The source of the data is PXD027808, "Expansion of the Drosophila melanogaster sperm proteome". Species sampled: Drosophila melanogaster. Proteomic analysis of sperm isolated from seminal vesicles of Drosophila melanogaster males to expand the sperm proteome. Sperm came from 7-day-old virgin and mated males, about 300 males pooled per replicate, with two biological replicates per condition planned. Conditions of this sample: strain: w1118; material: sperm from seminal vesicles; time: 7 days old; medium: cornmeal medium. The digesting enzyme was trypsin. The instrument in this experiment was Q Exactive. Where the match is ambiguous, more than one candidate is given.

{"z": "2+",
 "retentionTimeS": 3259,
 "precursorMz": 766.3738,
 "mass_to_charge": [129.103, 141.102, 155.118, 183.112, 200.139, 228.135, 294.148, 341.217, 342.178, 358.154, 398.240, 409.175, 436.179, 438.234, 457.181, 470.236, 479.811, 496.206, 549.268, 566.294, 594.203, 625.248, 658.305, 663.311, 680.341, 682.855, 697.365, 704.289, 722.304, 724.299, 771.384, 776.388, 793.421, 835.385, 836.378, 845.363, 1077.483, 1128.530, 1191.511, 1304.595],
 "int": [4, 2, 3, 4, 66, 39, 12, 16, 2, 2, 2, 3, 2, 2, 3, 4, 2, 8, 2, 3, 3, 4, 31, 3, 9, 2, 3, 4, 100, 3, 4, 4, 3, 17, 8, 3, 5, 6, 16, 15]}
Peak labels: y6 722.304; a2 200.139; b2 228.135; y6-CH4SO 658.305; y7 835.385; b3 341.217; y10 1191.511; y11 1304.595; y2 294.148; b6-NH3 680.341; y4 496.206; y9 1077.483; y7-CH4SO 771.384; y6-H2O 704.289; y5 625.248; y1-H2O 129.103; int(LNNQ) 470.236; b7-NH3 793.421; b6 697.365; y3 409.175; b4-NH3 438.234; int(LNN) 342.178
Sequence: NILNNQLPESDM(ox)K (very strong, 99%)
Chemical formula: C63H106N18O24S | Mass error: -1.1 ppm | Bonds covered: 9 of 12 | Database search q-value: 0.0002 | Precursor neutral mass: 1530.733 Da